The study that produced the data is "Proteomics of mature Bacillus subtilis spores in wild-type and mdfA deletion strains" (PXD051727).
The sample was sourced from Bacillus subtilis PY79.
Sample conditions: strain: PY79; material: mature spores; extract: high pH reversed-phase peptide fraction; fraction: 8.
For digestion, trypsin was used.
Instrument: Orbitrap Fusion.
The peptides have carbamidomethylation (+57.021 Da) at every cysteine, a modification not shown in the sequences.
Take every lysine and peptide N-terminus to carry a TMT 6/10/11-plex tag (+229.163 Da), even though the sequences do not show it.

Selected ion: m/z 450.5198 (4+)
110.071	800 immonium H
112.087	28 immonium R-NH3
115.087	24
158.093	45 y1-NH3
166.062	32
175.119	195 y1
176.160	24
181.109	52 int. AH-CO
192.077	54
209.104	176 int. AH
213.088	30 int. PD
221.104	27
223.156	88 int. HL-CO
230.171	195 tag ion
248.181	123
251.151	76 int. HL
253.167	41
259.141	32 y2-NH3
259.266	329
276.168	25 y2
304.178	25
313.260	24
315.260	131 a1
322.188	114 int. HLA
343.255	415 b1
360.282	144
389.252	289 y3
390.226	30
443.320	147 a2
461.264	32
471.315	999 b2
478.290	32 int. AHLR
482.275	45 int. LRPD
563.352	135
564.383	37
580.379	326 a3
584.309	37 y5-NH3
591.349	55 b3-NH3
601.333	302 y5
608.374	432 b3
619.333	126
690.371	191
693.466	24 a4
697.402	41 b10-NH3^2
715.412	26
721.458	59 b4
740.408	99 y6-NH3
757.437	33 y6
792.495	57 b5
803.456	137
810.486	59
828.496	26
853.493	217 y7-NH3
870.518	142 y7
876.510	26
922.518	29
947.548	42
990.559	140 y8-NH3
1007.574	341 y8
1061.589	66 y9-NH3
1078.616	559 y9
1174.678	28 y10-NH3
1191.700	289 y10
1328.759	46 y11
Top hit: LQHLAHLRPDLTR
Certainty: near certain
Other candidates: none found
Mass error: -1.5 ppm
From protein: Septum site-determining protein MinC (minC, Q01463)
Residues: 209-221
Organism: Bacillus subtilis
Neutral mass: 1798.050 Da